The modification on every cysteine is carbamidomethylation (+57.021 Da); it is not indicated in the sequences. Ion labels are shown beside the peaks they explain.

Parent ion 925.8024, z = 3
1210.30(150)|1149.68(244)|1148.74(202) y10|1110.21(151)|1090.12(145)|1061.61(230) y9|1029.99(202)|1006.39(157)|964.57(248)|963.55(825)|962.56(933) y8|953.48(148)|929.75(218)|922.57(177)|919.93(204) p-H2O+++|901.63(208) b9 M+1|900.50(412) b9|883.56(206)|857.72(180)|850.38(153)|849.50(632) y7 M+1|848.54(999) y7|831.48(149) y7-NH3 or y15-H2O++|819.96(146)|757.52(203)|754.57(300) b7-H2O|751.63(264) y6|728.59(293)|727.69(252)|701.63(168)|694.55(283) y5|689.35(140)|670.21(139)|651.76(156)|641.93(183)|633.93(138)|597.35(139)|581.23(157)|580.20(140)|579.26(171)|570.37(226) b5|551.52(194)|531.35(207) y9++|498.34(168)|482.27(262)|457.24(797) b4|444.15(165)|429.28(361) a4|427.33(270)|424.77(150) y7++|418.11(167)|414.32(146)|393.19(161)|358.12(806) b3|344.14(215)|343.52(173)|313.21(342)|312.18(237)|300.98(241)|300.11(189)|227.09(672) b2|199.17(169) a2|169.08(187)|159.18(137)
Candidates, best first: {"ILMVISDGAPVDDSTLSVNPGNYLER": "fairly confident"}
Theoretical neutral mass: 2774.3797 Da
Matched intensity: 48%
Cleavages seen: 11 of 25
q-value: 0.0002
Neutral mass: 2774.385 Da
Residues the ladder does not order: S6-A9, P10-L16, N22-R26

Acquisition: Organism: Methylorubrum extorquens PA1. Conditions of this sample: strain: PA1; material: bacterial cells. The sample was digested using trypsin. Spectra were recorded on Orbitrap Fusion using HCD fragmentation. Fragment tolerance: 0.5 m/z.